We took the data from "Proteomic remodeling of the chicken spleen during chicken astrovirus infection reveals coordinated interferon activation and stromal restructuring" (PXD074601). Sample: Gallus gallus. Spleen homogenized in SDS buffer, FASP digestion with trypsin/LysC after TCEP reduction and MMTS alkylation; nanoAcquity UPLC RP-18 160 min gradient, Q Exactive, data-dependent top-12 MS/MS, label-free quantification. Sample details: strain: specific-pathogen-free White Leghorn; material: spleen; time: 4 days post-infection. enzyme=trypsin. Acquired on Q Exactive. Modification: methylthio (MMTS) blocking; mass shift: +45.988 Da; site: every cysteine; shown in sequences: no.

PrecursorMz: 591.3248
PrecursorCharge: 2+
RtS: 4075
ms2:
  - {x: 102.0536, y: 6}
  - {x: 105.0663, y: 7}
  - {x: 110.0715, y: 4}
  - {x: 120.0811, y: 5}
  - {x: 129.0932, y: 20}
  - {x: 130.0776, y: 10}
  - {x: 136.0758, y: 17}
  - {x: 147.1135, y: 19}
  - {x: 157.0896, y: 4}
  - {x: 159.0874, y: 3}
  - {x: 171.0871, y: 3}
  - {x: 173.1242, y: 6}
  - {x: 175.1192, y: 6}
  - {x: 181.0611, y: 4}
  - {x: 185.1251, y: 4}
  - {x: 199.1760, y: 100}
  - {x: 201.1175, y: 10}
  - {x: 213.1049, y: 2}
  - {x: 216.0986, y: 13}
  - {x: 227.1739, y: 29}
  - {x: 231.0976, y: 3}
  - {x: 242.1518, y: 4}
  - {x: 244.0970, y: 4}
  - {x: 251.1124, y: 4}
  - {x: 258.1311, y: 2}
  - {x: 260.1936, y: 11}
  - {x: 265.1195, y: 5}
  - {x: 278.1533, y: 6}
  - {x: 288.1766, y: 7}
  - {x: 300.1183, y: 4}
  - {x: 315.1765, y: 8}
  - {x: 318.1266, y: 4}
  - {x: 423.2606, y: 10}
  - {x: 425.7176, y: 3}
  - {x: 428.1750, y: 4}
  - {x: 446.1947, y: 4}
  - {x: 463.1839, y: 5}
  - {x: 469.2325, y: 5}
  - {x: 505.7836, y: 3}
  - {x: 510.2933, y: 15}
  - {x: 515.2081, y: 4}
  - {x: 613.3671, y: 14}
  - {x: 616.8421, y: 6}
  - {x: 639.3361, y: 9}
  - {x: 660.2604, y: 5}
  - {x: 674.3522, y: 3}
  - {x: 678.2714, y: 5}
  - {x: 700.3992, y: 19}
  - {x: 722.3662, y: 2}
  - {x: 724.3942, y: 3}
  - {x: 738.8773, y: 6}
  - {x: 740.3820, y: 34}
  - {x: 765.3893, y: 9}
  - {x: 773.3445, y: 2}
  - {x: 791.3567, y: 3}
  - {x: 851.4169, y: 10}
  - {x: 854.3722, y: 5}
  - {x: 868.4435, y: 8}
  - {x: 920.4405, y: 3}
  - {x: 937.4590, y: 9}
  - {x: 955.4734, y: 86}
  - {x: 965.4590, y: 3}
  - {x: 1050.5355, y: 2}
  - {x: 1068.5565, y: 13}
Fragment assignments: 102.0536 Imm-E; 136.0758 Imm-Y; 147.1135 y1; 216.0986 internal SQ; 227.1739 b2; 231.0976 internal TE; 260.1936 y2; 423.2606 y3; 425.7176 y7-H2O 2+; 469.2325 y8-H2O 2+; 510.2933 y4; 639.3361 y5; 722.3662 y6-H2O; 740.3820 y6; 851.4169 y7-NH3; 868.4435 y7; 937.4590 y8-H2O; 955.4734 y8; 1068.5565 y9
Suggested sequence: LLSQTESYLK - 0.99
Modifications: none
Calculated mass: 1180.6340 Da
Intensity explained: 47%
Protein match: Nuclear cap-binding protein subunit 1 (NCBP1, Q5ZJZ6)